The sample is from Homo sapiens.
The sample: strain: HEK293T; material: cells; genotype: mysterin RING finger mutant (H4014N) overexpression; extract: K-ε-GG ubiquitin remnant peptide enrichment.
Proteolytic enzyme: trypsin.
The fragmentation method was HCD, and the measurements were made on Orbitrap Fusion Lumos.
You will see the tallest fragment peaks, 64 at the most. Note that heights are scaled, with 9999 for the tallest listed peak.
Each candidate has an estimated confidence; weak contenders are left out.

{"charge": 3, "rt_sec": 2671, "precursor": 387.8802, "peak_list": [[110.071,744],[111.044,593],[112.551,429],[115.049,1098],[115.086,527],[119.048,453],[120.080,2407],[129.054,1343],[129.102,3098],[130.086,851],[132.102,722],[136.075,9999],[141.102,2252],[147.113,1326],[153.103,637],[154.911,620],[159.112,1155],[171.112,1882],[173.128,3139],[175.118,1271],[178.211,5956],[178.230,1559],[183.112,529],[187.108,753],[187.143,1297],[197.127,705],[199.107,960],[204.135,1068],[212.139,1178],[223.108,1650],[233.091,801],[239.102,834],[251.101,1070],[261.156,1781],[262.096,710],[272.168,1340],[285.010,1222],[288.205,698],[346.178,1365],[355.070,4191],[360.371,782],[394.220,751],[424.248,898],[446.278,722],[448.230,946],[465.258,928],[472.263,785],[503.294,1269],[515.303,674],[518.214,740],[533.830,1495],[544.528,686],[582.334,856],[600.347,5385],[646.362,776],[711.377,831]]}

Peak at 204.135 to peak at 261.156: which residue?
The difference is 57.021, which corresponds to glycine (G), residue mass 57.021.

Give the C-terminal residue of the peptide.
That is lysine (K).

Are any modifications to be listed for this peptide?
Yes. On the peptide: a diglycine remnant of ubiquitin on K7.

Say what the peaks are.
ion	m/z
y1 +K	147.113
y2 +G	204.135
y3 +G	261.156
y4 +K[+114.0429]	503.294
y5 +P	600.347
b2 +YS	251.101
y1-H2O	129.102
y1-NH3	130.086
y2-NH3	187.108
b2-H2O	233.091
b3-H2O	346.178
a2	223.108
immonium Y	136.075

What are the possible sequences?
YSLPTPK[+114.0429]GGK (0.99)

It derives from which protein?
RNA-binding protein NOB1 (NOB1, Q9ULX3), residues 324 to 333.

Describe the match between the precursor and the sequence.
The expected m/z is 387.8803, making the error -0.2 ppm.

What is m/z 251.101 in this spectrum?
That peak, m/z 251.101, is b2: the first 2 residues (YS), charge 1+.

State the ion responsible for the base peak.
m/z 136.075: immonium Y, the immonium ion of tyrosine.